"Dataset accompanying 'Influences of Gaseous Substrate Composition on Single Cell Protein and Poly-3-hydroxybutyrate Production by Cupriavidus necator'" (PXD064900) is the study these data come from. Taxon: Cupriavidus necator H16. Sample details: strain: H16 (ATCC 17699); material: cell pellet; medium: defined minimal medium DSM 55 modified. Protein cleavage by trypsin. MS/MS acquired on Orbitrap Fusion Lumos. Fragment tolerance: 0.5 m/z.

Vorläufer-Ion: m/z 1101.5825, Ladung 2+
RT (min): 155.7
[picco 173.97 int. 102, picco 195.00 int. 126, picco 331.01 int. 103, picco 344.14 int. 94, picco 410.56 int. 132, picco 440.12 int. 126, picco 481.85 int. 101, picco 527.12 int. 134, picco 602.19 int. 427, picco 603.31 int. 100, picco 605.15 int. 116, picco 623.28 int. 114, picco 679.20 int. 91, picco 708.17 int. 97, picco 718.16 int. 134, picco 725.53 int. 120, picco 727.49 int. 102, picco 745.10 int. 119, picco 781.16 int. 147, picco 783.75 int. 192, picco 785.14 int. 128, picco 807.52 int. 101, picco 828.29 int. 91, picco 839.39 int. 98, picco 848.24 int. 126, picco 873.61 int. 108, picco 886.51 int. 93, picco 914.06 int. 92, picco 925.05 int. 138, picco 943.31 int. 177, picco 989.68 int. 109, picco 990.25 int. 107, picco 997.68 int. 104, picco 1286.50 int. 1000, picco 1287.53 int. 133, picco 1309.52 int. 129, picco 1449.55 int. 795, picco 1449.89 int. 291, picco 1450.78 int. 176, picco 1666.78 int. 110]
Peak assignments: y5 at 602.19, y8 at 943.31, y11 at 1286.50, y12 at 1449.55, b5 at 527.12, y15-H2O 2+ at 886.51, b6-NH3 at 623.28, y5 isotope at 603.31, y11 isotope at 1287.53
Rank 1: LSPDNLIYPVFILDGQNQR
Reliability: probable, 90%
Modified residues: none
Formula: C100H156N26O30
Monoisotopic mass: 2201.1481 Da
Precursor mass error: +1.1 ppm
Share of listed intensity explained: 44%
Bonds covered: 5 of 18
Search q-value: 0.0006
Species: Cupriavidus necator